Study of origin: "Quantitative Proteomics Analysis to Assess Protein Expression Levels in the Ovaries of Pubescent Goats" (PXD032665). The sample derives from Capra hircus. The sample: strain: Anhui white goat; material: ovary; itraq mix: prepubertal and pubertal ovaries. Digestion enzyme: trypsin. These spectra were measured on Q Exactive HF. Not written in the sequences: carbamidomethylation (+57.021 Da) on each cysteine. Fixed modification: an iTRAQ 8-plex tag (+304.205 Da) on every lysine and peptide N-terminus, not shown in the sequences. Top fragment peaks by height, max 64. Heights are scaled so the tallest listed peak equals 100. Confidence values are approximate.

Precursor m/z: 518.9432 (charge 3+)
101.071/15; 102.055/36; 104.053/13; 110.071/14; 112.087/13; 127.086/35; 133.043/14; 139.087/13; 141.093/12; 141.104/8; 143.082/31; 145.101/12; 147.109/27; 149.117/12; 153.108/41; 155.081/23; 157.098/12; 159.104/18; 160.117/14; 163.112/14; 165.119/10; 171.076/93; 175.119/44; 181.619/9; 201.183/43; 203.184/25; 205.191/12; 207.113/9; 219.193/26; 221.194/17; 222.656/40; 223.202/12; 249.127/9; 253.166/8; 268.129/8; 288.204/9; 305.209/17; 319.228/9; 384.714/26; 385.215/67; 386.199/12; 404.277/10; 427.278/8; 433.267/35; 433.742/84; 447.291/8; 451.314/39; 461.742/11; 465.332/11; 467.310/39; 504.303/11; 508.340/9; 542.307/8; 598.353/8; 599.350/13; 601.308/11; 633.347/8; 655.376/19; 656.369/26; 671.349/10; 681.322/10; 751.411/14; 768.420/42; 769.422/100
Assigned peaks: immonium Q (101.071); immonium E (102.055); immonium R-NH3 (112.087); y1 (175.119); y3++ (222.656); y3-NH3 (427.278); b1 (433.267); y7++ (461.742); b2 (504.303); y4-NH3 (542.307); b3 (633.347); y5-NH3 (671.349)
Best match: QAESFEDLRR
Match probability: 0.90
PTMs: only the fixed ones
Error: -1.7 ppm
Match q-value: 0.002
Precursor neutral mass: 1553.808 Da
Order not shown by the fragments: S4-D7, L8-R9